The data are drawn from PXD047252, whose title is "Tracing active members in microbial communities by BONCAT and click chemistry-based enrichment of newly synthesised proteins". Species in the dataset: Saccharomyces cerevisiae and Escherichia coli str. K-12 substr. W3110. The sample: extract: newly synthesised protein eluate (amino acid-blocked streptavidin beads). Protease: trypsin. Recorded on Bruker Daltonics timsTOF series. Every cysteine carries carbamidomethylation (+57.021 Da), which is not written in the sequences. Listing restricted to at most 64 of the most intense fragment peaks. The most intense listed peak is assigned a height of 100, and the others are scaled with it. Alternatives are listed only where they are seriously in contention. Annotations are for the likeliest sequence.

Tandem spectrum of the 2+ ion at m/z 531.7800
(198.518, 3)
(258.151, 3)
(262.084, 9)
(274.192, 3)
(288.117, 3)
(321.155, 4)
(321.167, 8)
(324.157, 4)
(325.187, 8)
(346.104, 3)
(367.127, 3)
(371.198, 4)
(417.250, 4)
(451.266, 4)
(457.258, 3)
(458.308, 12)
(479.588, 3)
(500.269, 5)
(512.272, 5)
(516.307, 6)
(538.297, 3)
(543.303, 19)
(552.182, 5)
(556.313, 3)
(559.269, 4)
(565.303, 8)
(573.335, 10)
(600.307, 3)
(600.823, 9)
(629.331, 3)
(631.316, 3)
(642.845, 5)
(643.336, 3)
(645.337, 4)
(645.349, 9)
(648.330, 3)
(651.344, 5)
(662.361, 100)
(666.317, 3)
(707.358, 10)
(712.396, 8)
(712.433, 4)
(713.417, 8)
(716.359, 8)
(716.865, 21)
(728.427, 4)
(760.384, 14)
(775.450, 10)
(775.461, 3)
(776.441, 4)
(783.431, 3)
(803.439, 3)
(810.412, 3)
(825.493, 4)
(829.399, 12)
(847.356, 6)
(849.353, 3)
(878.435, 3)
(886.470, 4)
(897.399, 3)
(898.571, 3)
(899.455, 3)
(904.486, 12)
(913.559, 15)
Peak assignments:
451.266	y3 +IYR
565.303	y4 +N
662.361	y5 +P
775.450	y6 +I
904.486	y7 +E
288.117	b3 +SAE
321.155	y2-NH3
645.337	y5-NH3
886.470	y7-H2O
707.358	b7-H2O
325.187	internal IPN
Call: SAEIPNIYR
Confidence in the match: 0.50
Other contenders: SAEIPNLYR, 0.50
The I/L forms fit the peaks equally well.
Neutral mass: 1061.545 Da